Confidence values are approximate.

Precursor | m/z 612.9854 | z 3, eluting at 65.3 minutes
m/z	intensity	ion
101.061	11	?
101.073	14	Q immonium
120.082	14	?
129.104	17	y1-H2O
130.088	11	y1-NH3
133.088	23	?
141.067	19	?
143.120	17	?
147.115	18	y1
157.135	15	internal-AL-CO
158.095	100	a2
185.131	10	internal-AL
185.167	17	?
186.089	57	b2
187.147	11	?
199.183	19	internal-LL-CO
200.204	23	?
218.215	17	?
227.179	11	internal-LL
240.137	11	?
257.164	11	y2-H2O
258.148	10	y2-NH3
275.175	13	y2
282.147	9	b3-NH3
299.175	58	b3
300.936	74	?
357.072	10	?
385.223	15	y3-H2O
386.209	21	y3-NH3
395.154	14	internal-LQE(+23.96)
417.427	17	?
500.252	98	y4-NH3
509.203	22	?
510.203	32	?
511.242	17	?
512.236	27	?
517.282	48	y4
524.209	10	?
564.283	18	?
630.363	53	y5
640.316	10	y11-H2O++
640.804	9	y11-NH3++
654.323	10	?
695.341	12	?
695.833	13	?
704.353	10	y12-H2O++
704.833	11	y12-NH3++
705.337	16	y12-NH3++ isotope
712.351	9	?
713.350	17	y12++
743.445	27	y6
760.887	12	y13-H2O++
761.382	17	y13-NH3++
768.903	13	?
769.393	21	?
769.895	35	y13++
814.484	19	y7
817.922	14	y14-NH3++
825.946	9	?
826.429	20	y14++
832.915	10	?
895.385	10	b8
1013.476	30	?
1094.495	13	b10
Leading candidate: NALLQEMAQALLNQQK plus an aluminium ion in place of three protons (+23.958 Da), site not determined, probability 90%

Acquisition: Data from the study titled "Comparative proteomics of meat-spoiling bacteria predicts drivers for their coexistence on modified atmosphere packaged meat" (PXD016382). Sample details: material: bacterial cells; medium: meat simulation medium; time: exponential growth phase. Protease used: trypsin. These are HCD spectra acquired on Q Exactive HF-X.